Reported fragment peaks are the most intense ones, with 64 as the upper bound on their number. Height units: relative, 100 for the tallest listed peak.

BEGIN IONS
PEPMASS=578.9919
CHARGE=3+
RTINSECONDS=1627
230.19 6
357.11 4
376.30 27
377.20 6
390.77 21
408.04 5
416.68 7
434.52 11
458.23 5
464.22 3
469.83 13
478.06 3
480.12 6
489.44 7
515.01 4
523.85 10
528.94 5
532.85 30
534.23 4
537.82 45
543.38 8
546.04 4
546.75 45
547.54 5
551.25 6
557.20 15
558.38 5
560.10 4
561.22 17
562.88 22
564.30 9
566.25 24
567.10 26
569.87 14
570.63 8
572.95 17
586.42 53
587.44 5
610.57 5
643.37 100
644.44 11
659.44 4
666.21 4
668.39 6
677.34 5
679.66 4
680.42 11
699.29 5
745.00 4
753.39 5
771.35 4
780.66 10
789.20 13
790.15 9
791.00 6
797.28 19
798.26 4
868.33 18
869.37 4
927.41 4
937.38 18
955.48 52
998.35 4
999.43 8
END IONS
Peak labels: 376.30 [y1], 390.77 [y5(2+)], 434.52 [y6(2+)], 464.22 [b2], 469.83 [y7(2+)], 489.44 [y2], 534.23 [y8(2+)], 537.82 [b8-18(2+)], 546.75 [b8(2+)], 566.25 [b9-18(2+)], 572.95 [parent-18(3+)], 586.42 [y3], 587.44 [y3 isotope], 643.37 [y4], 644.44 [y4 isotope], 668.39 [b4], 780.66 [y5], 797.28 [b5], 798.26 [b5 isotope], 868.33 [b6], 869.37 [b6 isotope], 937.38 [b7-18], 955.48 [b7]
Possible sequences:
1. (+229.16)-FSGFEASHGPIK(+229.16) | 99%
Error: +1.9 ppm; Cleavages seen: 9 of 11; Protein's organism: Mus musculus; Precursor neutral mass: 1733.954 Da

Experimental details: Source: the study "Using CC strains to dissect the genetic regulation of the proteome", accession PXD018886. Origin (species): Mus musculus. The peptides come from proteins digested with trypsin. Recorded with CID fragmentation (instrument: Orbitrap Fusion Lumos). Fragment masses are of low resolution, good to about 0.5 m/z.